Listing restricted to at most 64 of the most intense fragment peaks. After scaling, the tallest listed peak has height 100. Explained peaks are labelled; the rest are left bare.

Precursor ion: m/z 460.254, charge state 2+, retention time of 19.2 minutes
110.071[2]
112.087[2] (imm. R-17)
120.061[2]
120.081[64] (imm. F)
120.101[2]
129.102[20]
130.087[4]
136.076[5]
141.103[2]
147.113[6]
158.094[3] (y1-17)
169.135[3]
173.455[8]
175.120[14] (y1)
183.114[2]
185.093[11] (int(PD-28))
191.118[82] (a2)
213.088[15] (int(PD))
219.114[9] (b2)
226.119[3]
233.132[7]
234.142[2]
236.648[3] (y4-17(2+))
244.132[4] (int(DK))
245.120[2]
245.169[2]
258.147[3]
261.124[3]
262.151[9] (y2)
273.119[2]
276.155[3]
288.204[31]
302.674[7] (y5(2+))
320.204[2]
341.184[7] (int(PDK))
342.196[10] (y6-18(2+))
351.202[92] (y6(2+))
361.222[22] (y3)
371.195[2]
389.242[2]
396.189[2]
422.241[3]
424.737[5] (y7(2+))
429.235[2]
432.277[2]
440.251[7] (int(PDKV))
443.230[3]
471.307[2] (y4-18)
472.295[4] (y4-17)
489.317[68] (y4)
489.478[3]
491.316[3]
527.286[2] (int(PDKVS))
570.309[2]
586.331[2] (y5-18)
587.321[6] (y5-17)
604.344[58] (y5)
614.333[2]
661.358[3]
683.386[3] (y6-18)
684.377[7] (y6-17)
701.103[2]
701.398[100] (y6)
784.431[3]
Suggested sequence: AFPDKVSR
Certainty: 99%
Monoisotopic mass: 918.4923 Da; Explained intensity: 81%; Bonds covered: 7 of 7; From protein: phosphoenolpyruvate--glycerone phosphotransferase (dhaK, D5RCT7); Species: Fusobacterium nucleatum; Stretches of unproven order: none

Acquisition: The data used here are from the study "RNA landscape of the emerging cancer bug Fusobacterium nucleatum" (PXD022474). The sample was prepared from Fusobacterium nucleatum subsp. nucleatum ATCC 23726. The sample: strain: ATCC 23726. The proteins were cleaved with trypsin. Peptides were fragmented with HCD and the spectra were recorded on Orbitrap Fusion.